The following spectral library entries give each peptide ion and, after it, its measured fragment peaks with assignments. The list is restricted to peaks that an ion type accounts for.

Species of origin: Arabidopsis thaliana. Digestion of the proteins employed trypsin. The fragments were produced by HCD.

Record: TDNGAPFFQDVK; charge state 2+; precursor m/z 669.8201
m=880.455;h=100 y7
m=734.353;h=8 int(PFFQDV)
m=635.280;h=42 int(PFFQD)
m=520.255;h=8 int(PFFQ)
m=392.198;h=10 int(PFF)
m=391.161;h=11 int(FQD)
m=388.145;h=14 b4
m=361.208;h=8 y3
m=313.113;h=12 b3-H2O
m=287.097;h=10 int(DNG)
m=246.181;h=13 y2
m=217.081;h=19 b2
m=189.087;h=12 a2
m=147.112;h=10 y1
m=130.086;h=8 y1-NH3
m=129.102;h=16 y1-H2O
m=120.080;h=9 imm F
Reliability: confident

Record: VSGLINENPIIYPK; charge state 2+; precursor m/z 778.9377
m=1200.656;h=41 y10
m=1087.571;h=77 y9
m=730.454;h=40 y6
m=407.229;h=64 y3
m=357.215;h=38 b4
m=329.218;h=100 a4
m=244.165;h=69 y2
m=244.129;h=65 b3
m=226.118;h=79 b3-H2O
m=147.113;h=42 y1
m=136.075;h=33 imm Y
Reliability: confident

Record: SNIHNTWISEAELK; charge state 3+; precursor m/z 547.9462
m=853.397;h=18 b7
m=836.379;h=13 b7-NH3
m=835.388;h=13 b7-H2O
m=825.401;h=14 a7
m=789.437;h=31 y7
m=676.351;h=100 y6
m=667.315;h=38 b6
m=650.298;h=10 b6-NH3
m=649.306;h=16 b6-H2O
m=589.321;h=13 y5
m=566.267;h=13 b5
m=460.277;h=32 y4
m=452.225;h=16 b4
m=424.233;h=7 a4
m=417.161;h=24 int(SEAE)
m=389.238;h=8 y3
m=371.231;h=9 y3-H2O
m=353.158;h=8 int(HNT)
m=330.127;h=7 int(EAE)
m=288.119;h=21 int(SEA)
m=260.197;h=35 y2
m=202.082;h=15 b2
m=159.091;h=47 imm W
m=147.112;h=18 y1
Reliability: confident